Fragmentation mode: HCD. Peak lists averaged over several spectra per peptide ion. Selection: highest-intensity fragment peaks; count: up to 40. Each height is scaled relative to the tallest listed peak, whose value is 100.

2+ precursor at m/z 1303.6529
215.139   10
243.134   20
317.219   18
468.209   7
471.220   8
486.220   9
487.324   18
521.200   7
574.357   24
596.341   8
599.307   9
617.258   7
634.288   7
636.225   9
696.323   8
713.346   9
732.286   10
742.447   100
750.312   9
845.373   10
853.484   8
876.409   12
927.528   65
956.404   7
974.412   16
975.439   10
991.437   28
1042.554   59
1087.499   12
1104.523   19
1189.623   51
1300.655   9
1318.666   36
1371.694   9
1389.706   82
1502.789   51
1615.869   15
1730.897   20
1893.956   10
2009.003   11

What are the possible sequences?
IELGGENYDIIAEFN[Deamidated]GQPASGLGIK (99%)

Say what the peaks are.
* 742.447 = y8
* 1389.706 = y14
* 927.528 = y10
* 1042.554 = y11
* 1189.623 = y12
* 1502.789 = y15
* 1318.666 = y13
* 991.437 = b9
* 574.357 = y6
* 1730.897 = y17
* 243.134 = b2
* 1104.523 = b10
* 487.324 = y5
* 317.219 = y3
* 974.412 = b9-NH3
* 1615.869 = y16
* 876.409 = b8
* 1087.499 = b10-NH3
* 215.139 = a2
* 1893.956 = y18
* 713.346 = b7
* 1300.655 = y13-H2O
* 599.307 = b6
* 1371.694 = y14-H2O
* 853.484 = y9-NH3
* 696.323 = b7-NH3